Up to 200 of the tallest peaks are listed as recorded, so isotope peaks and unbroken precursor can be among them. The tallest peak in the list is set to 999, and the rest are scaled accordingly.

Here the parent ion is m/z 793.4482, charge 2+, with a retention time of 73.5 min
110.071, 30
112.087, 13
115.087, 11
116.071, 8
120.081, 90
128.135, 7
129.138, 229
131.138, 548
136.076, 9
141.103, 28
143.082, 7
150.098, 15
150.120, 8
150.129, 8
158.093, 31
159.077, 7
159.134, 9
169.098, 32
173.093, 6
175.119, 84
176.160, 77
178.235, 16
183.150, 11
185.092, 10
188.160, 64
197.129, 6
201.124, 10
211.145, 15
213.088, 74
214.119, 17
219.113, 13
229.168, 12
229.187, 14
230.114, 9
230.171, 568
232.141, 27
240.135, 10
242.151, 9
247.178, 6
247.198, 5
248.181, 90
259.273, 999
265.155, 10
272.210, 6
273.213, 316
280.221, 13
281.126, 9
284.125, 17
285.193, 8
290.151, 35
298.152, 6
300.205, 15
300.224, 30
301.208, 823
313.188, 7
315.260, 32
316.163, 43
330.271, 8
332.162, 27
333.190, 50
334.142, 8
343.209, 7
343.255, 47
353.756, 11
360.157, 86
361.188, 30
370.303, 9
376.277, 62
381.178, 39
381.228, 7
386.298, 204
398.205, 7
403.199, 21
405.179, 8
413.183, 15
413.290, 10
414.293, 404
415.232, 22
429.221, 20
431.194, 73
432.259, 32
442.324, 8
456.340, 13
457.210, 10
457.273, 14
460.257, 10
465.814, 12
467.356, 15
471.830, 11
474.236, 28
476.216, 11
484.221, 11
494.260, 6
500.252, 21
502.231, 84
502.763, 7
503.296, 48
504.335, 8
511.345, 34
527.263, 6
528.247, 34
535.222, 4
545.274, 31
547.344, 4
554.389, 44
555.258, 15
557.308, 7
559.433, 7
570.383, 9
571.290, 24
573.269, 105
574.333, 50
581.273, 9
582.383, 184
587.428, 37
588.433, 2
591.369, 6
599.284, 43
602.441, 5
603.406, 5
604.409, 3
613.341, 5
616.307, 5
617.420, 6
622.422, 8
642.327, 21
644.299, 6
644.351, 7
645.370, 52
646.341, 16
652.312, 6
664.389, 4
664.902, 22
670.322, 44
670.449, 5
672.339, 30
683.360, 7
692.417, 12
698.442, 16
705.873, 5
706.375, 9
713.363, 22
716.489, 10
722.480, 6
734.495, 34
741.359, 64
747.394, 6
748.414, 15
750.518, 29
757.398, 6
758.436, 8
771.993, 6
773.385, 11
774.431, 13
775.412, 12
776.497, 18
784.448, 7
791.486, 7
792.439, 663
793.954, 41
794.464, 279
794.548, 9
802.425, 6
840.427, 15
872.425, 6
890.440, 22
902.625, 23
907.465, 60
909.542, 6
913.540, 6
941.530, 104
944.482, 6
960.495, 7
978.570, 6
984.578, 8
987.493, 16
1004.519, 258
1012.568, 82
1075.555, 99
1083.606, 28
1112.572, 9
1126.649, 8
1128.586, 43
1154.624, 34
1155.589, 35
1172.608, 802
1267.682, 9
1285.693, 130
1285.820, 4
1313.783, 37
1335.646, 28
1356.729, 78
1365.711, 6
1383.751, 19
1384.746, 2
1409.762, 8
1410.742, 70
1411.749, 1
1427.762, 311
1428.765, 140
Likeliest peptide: (+229.16)-ALPAPDFAAAVTGR
Confidence: 0.99
Modifications: a TMT 6/10/11-plex tag on the N-terminus
Formula: C69[13C]4H117N18[15N]O20
Intensity explained: 59%
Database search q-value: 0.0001
Fragment assignments: {"175.119": "y1", "232.141": "y2", "333.190": "y3", "432.259": "y4", "503.296": "y5", "574.333": "y6", "645.370": "y7", "907.465": "y9", "1004.519": "y10", "502.763": "y10^2+", "1075.555": "y11", "1172.608": "y12", "1285.693": "y13", "301.208": "b1", "414.293": "b2", "511.345": "b3", "582.383": "b4", "941.530": "b7", "1012.568": "b8", "1083.606": "b9", "158.093": "y1-NH3", "316.163": "y3-NH3", "415.232": "y4-NH3", "557.308": "y6-NH3", "774.431": "y8-H2O", "775.412": "y8-NH3", "890.440": "y9-NH3", "987.493": "y10-NH3", "1155.589": "y12-NH3", "1267.682": "y13-H2O", "273.213": "a1", "386.298": "a2", "554.389": "a4", "913.540": "a7", "984.578": "a8", "784.448": "prec-H2O^2+", "115.087": "internal AA-CO", "141.103": "internal PA-CO", "143.082": "internal AA", "159.077": "internal TG", "169.098": "internal PA", "183.150": "internal LP-CO", "185.092": "internal PD-CO", "201.124": "internal VT", "211.145": "internal LP", "213.088": "internal PD", "214.119": "internal AAA", "219.113": "internal FA", "242.151": "internal AAV", "284.125": "internal APD", "290.151": "internal FAA", "313.188": "internal AAAV", "334.142": "internal DFA", "360.157": "internal PDF", "361.188": "internal FAAA", "381.178": "internal PAPD", "405.179": "internal DFAA", "431.194": "internal APDF", "502.231": "internal PDFAA", "528.247": "internal PAPDF", "573.269": "internal PDFAAA", "599.284": "internal PAPDFA", "112.087": "immonium R-NH3", "120.081": "immonium F", "230.171": "whole tag", "128.135": "reporter ion", "129.138": "reporter ion", "131.138": "reporter ion"}

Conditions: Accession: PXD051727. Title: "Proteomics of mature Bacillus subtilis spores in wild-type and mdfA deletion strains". Organism: Bacillus subtilis PY79. The sample: strain: PY79; material: mature spores; extract: high pH reversed-phase peptide fraction; fraction: 6. The protein sample was treated with trypsin for digestion. The measurements were made on Orbitrap Fusion.